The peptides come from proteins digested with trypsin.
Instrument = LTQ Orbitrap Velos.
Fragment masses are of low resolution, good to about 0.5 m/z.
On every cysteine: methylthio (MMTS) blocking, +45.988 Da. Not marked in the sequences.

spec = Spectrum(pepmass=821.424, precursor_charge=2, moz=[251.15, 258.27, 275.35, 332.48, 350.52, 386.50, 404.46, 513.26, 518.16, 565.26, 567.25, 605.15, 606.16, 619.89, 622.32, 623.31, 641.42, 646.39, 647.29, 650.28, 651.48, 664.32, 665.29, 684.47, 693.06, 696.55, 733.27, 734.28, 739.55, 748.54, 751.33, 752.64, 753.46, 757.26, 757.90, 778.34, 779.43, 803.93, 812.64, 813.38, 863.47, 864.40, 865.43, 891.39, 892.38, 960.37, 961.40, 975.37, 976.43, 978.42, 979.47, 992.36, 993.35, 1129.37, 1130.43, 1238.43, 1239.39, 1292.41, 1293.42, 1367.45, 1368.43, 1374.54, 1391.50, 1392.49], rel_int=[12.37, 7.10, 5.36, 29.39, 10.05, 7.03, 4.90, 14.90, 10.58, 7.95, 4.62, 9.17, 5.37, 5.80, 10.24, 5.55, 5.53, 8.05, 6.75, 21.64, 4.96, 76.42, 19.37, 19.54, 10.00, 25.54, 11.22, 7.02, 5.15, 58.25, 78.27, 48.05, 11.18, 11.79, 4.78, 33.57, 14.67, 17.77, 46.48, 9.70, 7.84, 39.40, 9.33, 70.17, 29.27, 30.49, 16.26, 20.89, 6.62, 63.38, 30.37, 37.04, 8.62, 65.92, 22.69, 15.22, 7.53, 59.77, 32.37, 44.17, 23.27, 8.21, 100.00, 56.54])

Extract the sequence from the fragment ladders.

With m/z 821.424 and charge 2+, the precursor has a neutral mass of 1640.833 Da.

Reading from the C-terminal end, the y series starts at water plus a proton (19.018):
y ion 567.25: +548.23 = an unassigned stretch
y ion 664.32: +97.07 = P
y ion 751.33: +87.01 = S
y ion 864.40: +113.07 = L/I
y ion 992.36: +127.96 = K/Q
y ion 1129.37: +137.01 = H
y ion 1292.41: +163.04 = Y
y ion 1391.50: +99.09 = V
Final y -> MH+: 250.34 = a gap (could be C(+45.99) + T, or H + L/I, or S + Y, in either order)

The b ions, taken from the N-terminus, build up from a proton (1.007):
b2 251.15: +250.14 = a gap (could be C(+45.99) + T, or H + L/I, or S + Y, in either order)
b ion 513.26: +262.11 = an unassigned stretch
b ion 650.28: +137.02 = H
b ion 778.34: +128.06 = K/Q
b ion 891.39: +113.05 = L/I
b ion 978.42: +87.03 = S
b ion 1238.43: +260.01 = a gap (could be E + M, or F + L/I, or L/I + M(+15.99), or P + Y, in either order)
b ion 1367.45: +129.02 = E
Spacing between the final b ion and MH+ minus water: 256.38 = tentatively K/Q + K/Q

From b 1238.43, y 567.25 and the neutral mass: 162.83 = Y

Reading, N- to C-terminus: (250.14 Da)VYH(K/Q)LSPYE(256.38 Da) (unresolved stretches are given as masses). I and L are not distinguished.

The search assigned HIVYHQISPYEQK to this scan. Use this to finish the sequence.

250.14 Da is HI, whose residues add up to 250.143.
256.38 Da is QK, whose residues add up to 256.154.
Its calculated mass is 1640.831 Da, and the precursor gives 1640.833.

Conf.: firm, 99%
Explained peaks: b2 (251.15); b4 (513.26); y9(2+) (565.26); y4 (567.25); b10(2+) (619.89); a5 (622.32); b5 (650.28); y5 (664.32); y5 iso1 (665.29); b11(2+) (684.47); y11(2+) (696.55); y6-H2O (733.27); b12(2+) (748.54); y6 (751.33); y12(2+) (752.64); b6 (778.34); b6 iso1 (779.43); p-H2O(2+) (812.64); a7 (863.47); y7 (864.40); y7 iso1 (865.43); b7 (891.39); b7 iso1 (892.38); b8-H2O (960.37); y8-NH3 (975.37); y8-NH3 iso1 (976.43); b8 (978.42); b8 iso1 (979.47); y8 (992.36); y8 iso1 (993.35); y9 (1129.37); y9 iso1 (1130.43); b10 (1238.43); b10 iso1 (1239.39); y10 (1292.41); y10 iso1 (1293.42); b11 (1367.45); b11 iso1 (1368.43); y11-NH3 (1374.54); y11 (1391.50); y11 iso1 (1392.49)